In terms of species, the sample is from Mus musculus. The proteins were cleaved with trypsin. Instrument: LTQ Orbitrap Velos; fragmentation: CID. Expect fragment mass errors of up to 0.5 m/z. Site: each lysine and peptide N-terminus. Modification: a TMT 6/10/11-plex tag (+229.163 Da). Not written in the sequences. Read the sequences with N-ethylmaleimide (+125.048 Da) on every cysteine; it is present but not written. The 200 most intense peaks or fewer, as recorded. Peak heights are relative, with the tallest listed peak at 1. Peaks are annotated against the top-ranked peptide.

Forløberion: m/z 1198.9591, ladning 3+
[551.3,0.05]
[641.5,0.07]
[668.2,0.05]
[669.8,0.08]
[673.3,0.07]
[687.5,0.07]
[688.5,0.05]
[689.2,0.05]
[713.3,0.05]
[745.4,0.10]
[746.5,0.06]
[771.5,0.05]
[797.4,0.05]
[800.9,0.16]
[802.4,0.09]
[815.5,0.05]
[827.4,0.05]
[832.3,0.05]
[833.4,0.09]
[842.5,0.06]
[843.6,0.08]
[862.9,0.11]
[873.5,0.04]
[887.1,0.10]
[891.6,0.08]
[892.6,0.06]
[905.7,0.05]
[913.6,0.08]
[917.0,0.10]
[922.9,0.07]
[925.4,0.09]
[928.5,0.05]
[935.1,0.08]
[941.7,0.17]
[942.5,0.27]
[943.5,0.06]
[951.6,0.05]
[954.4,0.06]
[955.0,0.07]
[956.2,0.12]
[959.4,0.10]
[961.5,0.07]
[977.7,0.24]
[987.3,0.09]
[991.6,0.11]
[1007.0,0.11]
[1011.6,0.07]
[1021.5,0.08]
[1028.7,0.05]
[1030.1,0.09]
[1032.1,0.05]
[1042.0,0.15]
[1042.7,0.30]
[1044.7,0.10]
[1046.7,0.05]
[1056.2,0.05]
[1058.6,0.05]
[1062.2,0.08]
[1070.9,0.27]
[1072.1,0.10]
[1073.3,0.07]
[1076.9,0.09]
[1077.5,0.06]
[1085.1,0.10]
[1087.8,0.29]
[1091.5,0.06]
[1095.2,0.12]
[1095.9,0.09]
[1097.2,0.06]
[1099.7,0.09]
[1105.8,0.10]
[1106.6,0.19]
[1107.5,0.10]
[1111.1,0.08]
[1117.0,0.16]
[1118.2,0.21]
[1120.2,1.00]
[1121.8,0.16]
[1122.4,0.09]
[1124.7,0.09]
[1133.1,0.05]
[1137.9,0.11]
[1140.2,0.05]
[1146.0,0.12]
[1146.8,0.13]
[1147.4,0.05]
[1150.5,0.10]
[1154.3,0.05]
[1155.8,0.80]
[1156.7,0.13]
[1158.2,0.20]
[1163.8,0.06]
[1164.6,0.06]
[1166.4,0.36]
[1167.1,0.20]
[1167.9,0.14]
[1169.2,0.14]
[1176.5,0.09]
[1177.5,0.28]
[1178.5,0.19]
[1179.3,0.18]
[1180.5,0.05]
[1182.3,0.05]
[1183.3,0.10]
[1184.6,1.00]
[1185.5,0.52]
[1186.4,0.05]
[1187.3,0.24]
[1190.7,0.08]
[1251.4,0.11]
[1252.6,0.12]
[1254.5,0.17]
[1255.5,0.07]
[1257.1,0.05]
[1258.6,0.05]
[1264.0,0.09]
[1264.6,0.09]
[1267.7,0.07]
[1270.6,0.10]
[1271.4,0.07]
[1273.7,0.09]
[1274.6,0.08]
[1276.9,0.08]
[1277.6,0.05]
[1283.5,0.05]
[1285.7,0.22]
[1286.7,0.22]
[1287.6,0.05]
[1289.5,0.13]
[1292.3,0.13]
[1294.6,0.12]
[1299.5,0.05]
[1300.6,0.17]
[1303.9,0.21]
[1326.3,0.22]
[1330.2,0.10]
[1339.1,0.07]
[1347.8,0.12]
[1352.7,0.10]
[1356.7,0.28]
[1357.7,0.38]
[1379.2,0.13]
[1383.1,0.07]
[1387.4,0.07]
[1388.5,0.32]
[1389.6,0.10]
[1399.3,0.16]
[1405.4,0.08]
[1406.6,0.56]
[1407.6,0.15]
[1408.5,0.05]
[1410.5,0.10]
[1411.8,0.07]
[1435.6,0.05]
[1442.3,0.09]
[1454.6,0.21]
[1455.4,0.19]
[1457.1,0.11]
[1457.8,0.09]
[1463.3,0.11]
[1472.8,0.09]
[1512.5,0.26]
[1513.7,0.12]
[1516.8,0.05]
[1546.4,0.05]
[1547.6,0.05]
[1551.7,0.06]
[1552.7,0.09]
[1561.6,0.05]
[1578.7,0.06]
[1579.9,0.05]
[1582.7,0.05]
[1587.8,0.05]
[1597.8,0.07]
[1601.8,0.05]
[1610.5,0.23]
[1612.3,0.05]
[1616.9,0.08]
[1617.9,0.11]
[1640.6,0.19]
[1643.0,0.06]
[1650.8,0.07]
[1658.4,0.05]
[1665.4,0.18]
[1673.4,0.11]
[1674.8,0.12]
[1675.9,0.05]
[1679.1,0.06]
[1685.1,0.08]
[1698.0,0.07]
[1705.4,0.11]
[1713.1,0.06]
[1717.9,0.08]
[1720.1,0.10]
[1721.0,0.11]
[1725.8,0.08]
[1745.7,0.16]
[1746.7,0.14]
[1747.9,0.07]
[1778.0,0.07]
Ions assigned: 891.6: y_6, 892.6: y_6 M+1, 925.4: y_16++, 1042.0: b_17++, 1095.2: y_19++, 1120.2: b_19++, 1155.8: b_20++, 1176.5: b_9, 1184.6: y_9, 1185.5: y_9 M+1, 1254.5: b_22++, 1267.7: y_10-H2O, 1277.6: b_10, 1285.7: y_10, 1286.7: y_10 M+1, 1352.7: b_24++, 1356.7: y_11, 1388.5: b_11-H2O, 1389.6: b_11-H2O M+1, 1406.6: b_11, 1407.6: b_11 M+1, 1745.7: b_14, 1746.7: b_14 M+1
Rank 1: SPSWISASMTEPLEHAEGVATPPVGEVTEK
Assignment confidence: 99%
Alternative assignments: n/a
Chemical formula: C153[13C]8H254N36[15N]2O52S
Calculated mass: 3593.8329 Da
Precursor mass error: +6.3 ppm
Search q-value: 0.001
Taxon: Mus musculus
Stretches of unproven order: S1-M9, P12-E14, H15-E17, G18-V19, P23-V24, G25-K30